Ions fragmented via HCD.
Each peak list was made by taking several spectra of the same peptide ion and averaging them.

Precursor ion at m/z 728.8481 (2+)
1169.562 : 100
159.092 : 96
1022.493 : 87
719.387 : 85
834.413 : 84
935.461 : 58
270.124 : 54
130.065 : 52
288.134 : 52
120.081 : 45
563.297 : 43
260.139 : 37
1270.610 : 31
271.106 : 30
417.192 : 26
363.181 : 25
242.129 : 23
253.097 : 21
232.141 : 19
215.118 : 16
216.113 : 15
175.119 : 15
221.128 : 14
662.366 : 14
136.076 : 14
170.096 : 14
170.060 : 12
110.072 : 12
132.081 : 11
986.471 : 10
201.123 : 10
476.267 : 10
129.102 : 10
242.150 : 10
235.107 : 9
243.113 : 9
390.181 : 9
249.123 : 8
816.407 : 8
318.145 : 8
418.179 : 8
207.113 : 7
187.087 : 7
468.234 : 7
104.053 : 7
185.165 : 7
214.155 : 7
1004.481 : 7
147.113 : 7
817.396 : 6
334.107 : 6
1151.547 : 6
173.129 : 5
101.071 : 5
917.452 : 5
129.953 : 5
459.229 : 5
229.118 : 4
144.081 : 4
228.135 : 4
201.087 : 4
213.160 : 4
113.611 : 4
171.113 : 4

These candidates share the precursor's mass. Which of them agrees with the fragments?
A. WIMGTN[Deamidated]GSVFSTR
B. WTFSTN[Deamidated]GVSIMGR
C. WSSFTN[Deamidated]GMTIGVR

WTFSTN[Deamidated]GVSIMGR, listed as B.

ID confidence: high
Interpreted peaks: 175.119 is y1, 232.141 is y2, 363.181 is y3, 476.267 is y4, 563.297 is y5, 662.366 is y6, 719.387 is y7, 834.413 is y8, 935.461 is y9, 468.234 is y9++, 1022.493 is y10, 1169.562 is y11, 1270.610 is y12, 288.134 is b2, 816.407 is y8-H2O, 917.452 is y9-H2O, 1004.481 is y10-H2O, 1151.547 is y11-H2O, 270.124 is b2-H2O, 417.192 is b3-H2O, 260.139 is a2, 173.129 is SI-CO internal, 201.123 is SI internal, 207.113 is FS-CO internal, 221.128 is TF-CO internal, 235.107 is FS internal, 249.123 is TF internal, 104.053 is M immonium, 120.081 is F immonium, 159.092 is W immonium, 817.396 is y8-H2O isotope